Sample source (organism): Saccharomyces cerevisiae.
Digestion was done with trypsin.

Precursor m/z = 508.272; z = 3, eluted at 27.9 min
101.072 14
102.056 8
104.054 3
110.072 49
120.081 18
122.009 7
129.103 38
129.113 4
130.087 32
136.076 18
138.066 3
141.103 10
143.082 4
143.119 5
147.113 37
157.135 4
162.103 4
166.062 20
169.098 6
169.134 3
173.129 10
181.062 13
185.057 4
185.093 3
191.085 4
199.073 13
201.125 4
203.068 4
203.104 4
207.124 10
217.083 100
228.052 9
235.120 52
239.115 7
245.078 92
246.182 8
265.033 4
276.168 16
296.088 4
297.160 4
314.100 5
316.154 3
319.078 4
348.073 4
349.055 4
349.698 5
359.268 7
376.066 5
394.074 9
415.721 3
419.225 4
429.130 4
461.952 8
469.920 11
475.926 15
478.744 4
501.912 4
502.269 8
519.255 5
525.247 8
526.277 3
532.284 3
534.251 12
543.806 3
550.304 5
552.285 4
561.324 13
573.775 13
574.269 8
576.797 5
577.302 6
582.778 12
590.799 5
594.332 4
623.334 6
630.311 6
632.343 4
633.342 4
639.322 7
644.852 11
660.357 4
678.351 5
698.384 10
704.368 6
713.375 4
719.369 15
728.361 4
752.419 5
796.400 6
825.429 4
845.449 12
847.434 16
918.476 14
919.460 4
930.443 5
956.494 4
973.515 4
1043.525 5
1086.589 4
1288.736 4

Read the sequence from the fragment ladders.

Precursor m/z 508.272 at 3+ works out to 1521.794 Da neutral mass.

y-ion series, C-terminus onward, starting at 19.018 (water plus a proton):
y1 147.113: +128.095 = K
y2 246.182: +99.069 = V
y3 359.268: +113.086 = L/I
y5 561.324: +202.056 = possibly D + S
y6 698.384: +137.060 = H
y7 845.449: +147.065 = F
y8 973.515: +128.066 = Q
y9 1086.589: +113.074 = L/I
Last y ion to MH+: 436.21 = residues left unassigned

b ladder (N-terminus first), start = proton (1.007):
b2 235.120: +234.113 = possibly A + Y, or F + S, or H + P
b(n) 550.304: +315.184 = residues left unassigned
b(n) 678.351: +128.047 = Q
b(n) 825.429: +147.078 = F

From b 235.120, y 1086.589 and the neutral mass: 202.10 = a mass that would fit T + T

The steps fix [gap 234.113][gap 202.10]LQFH[gap 202.056]LVK, where a mass stands for residues that they leave open. Leu and Ile weigh the same, so both are written L.

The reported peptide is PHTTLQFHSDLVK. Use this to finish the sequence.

Gap 234.113 -> PH (234.112)
Gap 202.10 -> TT (202.095)
Gap 202.056 -> SD (202.059)
Calculated mass 1521.794 Da; observed 1521.794 Da.

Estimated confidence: 99%
Peaks accounted for:
235.120,b2
110.072,immonium H
129.103,y1-18
147.113,y1
130.087,y1-17
120.081,immonium F
475.926,y12(3+)
101.072,immonium Q
573.775,b10-18(2+)
561.324,y5
582.778,b10(2+)
845.449,y7
644.852,y11(2+)
698.384,y6
207.124,a2
574.269,b10-17(2+)
246.182,y2
502.269,p-18(3+)
639.322,b11(2+)
359.268,y3
630.311,b11-18(2+)
704.368,y12-18(2+)
550.304,b5
349.698,y6(2+)
678.351,b6
594.332,y10(2+)
478.744,y8-17(2+)
660.357,b6-18
973.515,y8
713.375,y12(2+)
1086.589,y9
825.429,b7
956.494,y8-17
526.277,internal LQFH
532.284,b5-18
543.806,y9(2+)
316.154,internal SDL